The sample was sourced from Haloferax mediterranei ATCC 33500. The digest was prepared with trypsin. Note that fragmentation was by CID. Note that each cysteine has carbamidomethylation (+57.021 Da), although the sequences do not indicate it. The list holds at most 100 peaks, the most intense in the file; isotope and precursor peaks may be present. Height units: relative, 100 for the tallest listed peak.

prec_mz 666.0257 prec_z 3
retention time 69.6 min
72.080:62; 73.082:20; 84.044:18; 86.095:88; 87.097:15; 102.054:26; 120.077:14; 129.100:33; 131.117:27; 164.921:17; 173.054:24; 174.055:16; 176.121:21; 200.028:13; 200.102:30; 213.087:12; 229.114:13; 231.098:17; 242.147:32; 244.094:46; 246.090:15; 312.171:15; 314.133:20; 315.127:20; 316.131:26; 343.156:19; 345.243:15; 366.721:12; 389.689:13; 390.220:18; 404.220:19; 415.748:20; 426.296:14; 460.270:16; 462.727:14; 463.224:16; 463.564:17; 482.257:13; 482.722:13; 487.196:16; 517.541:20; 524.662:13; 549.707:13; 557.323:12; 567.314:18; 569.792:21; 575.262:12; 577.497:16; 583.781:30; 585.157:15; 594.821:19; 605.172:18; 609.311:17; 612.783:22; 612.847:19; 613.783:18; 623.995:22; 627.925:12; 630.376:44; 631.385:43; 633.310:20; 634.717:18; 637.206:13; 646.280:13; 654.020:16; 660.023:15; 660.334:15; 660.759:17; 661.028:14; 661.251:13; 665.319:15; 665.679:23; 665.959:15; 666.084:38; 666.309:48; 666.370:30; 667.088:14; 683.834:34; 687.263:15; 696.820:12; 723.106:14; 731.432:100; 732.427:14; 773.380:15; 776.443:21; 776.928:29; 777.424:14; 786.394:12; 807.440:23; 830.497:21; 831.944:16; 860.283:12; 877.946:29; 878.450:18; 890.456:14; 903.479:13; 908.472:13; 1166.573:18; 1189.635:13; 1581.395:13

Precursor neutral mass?
Applying (m/z − 1.00728) × 3 yields 1995.055 Da.

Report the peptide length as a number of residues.
It has 18 residues.

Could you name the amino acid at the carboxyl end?
Lysine, i.e. K.

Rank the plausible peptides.
IQVEHTVTEEVTGLDVVK
Posterior probability: 99%

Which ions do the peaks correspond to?
731.43 y7, 86.10 imm. L/I, 72.08 imm. V, 630.38 y6, 683.83 b12^2+, 129.10 y1-18, 242.15 b2, 583.78 b10^2+, 877.95 y16^2+, 102.05 imm. E, 807.44 b7, 830.50 y8, 633.31 b11^2+, 415.75 y8^2+, 404.22 b7^2+, 1166.57 b10, 84.04 imm. E-18, 878.45 y16^2+ 13C, 460.27 y4, 345.24 y3, 660.33 precursor-17^3+, 660.02 precursor-18^3+, 890.46 b8-18, 908.47 b8, 1189.64 y11, 575.26 b10-17^2+

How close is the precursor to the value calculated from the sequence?
By calculation the m/z is 666.0248, which means an error of +1.4 ppm.